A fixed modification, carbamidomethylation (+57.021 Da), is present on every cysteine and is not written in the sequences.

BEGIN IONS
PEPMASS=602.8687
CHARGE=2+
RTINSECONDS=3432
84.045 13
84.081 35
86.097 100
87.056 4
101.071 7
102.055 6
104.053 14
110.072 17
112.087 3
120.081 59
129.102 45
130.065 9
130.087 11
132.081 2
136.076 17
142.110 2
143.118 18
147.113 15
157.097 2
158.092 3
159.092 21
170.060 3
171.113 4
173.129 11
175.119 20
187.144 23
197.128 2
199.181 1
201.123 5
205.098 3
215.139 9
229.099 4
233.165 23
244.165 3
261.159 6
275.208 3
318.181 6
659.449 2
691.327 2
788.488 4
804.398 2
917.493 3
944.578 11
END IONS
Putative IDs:
1. IFGVEVATLKK [99%]
Formula: C57H97N13O15; Calculated mass: 1203.7227 Da; Matched intensity: 72%; Bonds covered: 6 of 10; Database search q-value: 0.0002; Precursor neutral mass: 1203.723 Da; Residues whose order the peaks leave open: I1-F2, V6-L9
Peak identities: 84.045 [imm(E-H2O)], 84.081 [imm(K-NH3)], 86.097 [imm(L/I)], 102.055 [imm(E)], 120.081 [imm(F)], 129.102 [y1-H2O], 130.087 [y1-NH3], 143.118 [internal VA-CO], 147.113 [y1], 157.097 [internal GV], 171.113 [internal VA], 187.144 [internal TL-CO], 197.128 [internal TL-H2O], 205.098 [internal FG], 215.139 [internal TL], 233.165 [a2], 261.159 [b2], 275.208 [y2], 318.181 [b3], 659.449 [y6], 788.488 [y7], 944.578 [y9]

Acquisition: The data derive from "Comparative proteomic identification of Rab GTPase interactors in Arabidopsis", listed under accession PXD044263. The biological material was derived from Arabidopsis thaliana. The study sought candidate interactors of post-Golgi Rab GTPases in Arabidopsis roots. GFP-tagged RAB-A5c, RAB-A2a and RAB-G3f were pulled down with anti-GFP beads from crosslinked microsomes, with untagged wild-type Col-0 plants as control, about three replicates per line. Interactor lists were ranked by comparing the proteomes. Sample details: strain: Col-0; material: roots; treatment: naphthyl acetic acid; dose: 5 µM; time: 3 days after treatment (17 days growth); medium: 0.3x Murashige and Skoog, 1% sucrose, liquid; extract: anti-GFP co-immunoprecipitation of crosslinked microsomes. Digestion enzyme: trypsin. Spectrometer: Q Exactive.